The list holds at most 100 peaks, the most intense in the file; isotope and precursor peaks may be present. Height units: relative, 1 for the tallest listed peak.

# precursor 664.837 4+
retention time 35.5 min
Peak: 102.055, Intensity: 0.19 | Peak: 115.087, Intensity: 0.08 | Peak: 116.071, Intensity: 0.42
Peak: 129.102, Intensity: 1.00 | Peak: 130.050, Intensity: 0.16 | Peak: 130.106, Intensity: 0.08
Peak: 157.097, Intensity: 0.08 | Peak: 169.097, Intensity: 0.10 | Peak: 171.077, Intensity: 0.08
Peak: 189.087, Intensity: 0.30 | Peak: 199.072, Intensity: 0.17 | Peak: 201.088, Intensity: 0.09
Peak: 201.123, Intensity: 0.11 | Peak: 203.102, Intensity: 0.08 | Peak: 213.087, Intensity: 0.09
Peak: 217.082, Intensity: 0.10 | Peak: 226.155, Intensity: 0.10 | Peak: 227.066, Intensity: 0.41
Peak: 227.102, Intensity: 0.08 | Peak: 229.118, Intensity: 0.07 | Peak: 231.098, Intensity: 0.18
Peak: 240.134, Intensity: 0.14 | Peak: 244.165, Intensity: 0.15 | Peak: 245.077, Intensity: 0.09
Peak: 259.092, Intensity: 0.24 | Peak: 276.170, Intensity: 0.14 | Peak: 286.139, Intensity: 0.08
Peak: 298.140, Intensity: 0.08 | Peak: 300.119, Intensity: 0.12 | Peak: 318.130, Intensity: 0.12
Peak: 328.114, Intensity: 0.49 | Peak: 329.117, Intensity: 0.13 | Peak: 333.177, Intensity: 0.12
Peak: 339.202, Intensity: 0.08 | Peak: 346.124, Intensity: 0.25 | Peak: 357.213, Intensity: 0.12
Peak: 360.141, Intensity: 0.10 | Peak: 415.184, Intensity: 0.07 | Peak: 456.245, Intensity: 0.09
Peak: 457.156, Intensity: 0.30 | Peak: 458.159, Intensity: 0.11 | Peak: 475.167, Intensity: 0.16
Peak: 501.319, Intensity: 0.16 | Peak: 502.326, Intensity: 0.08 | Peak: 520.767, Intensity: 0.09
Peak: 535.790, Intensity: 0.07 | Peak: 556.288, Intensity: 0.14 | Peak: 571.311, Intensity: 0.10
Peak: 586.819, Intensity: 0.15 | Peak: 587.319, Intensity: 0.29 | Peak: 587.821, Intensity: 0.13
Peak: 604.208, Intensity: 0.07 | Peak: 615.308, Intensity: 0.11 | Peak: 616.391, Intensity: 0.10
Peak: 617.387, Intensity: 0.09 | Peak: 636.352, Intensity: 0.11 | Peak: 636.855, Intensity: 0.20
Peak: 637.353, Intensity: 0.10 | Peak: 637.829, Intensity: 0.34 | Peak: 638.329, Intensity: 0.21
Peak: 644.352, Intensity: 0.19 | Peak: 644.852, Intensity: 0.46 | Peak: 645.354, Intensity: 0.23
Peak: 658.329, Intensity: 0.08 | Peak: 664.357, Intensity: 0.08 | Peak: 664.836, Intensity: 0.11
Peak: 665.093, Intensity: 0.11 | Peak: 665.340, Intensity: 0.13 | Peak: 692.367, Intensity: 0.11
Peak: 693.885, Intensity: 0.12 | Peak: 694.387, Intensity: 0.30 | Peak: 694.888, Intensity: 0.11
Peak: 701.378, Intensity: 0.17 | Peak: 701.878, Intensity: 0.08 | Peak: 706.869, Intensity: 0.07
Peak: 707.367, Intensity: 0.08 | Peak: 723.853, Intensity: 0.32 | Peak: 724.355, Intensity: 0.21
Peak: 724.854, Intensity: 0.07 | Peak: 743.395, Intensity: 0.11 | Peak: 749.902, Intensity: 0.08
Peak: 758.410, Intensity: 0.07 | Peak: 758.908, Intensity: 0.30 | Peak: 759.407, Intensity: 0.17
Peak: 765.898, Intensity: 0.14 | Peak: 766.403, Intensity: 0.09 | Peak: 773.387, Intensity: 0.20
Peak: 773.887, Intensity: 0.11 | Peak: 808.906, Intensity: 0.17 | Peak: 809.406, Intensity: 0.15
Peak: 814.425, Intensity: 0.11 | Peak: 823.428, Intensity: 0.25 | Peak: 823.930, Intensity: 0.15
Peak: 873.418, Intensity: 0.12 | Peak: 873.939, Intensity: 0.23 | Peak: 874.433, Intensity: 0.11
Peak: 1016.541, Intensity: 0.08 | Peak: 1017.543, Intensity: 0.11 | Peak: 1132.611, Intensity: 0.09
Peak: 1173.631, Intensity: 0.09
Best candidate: KEVKEEPAEAVGDWRKNIEDKAD
How sure: good, 90%
Alternative assignments: n/a
PTMs: none
Molecular formula: C114H182N32O41
Calculated monoisotopic mass: 2655.3140 Da
Intensity explained: 20%
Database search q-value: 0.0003
Protein: Troponin I (B9VJM2)
Observed mass: 2655.319 Da
What each peak is: Imm-E = 102.055, b(2)-H2O+ = 240.134, y(3)+ = 333.177, b(3)-H2O+ = 339.202, b(3)+ = 357.213, b(8)++ = 456.245, b(9)++ = 520.767, b(10)++ = 556.288, y(10)++ = 637.829, y(10)++ iso1 = 638.329, p++++ = 664.836, p++++ iso1 = 665.093, p++++ iso2 = 665.340, y(12)++ = 723.853, y(12)++ iso1 = 724.355, y(12)++ iso2 = 724.854, b(6)+ = 743.395, y(13)++ = 773.387, y(13)++ iso1 = 773.887, y(14)++ = 808.906, y(14)++ iso1 = 809.406

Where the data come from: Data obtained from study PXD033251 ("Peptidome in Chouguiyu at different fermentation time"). Sample species: Siniperca chuatsi. The sample: material: fermented fish (Chouguiyu); treatment: spontaneous fermentation; time: 8 days fermentation; extract: peptide extract (0.01 M HCl, ethanol deproteinised). No protease step here; the peptides were measured undigested. Note that the data were acquired on Q Exactive HF with HCD fragmentation.